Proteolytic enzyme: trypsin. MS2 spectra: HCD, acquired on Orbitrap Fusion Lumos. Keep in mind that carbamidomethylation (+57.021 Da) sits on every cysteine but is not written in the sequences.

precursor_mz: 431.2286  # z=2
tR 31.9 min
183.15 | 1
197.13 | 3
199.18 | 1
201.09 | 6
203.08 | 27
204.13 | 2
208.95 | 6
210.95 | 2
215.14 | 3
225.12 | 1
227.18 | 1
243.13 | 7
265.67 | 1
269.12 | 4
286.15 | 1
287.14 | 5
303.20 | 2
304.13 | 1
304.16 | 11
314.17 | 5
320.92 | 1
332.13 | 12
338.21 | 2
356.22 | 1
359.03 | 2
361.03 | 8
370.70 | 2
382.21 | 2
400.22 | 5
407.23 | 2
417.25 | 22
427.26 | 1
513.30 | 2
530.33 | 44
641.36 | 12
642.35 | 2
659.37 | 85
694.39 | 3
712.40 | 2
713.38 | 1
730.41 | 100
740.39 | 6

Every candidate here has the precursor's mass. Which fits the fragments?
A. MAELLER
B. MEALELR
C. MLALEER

Candidate A, MAELLER.

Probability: 0.99
Marked peaks: 199.18 is internal-LL-CO; 201.09 is internal-AE; 203.08 is b2; 215.14 is internal-EL-CO; 225.12 is internal-EL-H2O; 227.18 is internal-LL; 243.13 is internal-EL; 265.67 is y4++; 286.15 is y2-H2O; 287.14 is y2-NH3; 304.13 is a3; 304.16 is y2; 314.17 is internal-AEL; 332.13 is b3; 338.21 is internal-ELL-H2O; 356.22 is internal-ELL; 400.22 is y3-NH3; 417.25 is y3; 427.26 is internal-AELL; 513.30 is y4-NH3; 530.33 is y4; 641.36 is y5-H2O; 642.35 is y5-NH3; 659.37 is y5; 712.40 is y6-H2O; 713.38 is y6-NH3; 730.41 is y6